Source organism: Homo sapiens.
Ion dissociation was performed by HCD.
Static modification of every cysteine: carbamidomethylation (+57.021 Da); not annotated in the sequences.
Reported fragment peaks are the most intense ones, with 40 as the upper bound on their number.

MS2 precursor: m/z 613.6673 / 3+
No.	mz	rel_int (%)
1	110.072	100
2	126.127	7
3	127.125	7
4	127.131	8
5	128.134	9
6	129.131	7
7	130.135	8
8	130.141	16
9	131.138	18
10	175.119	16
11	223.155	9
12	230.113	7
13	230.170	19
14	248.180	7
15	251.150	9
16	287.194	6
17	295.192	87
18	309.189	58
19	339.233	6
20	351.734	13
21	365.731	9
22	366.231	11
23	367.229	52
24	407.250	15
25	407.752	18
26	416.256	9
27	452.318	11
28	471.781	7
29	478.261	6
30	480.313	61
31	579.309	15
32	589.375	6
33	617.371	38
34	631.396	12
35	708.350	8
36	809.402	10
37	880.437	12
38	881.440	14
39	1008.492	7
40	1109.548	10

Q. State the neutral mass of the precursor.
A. Computed: 1837.980 Da. Method: (m/z − 1.00728) × 3.

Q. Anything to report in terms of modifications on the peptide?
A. None.

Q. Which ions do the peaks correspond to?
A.
ion	m/z
y1	175.119
y4	478.261
y5	579.309
y6	708.350
y7	809.402
y8	880.437
y9	1008.492
y10	1109.548
immonium H	110.072

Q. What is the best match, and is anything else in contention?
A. TKHIHITQATETTTTR 99%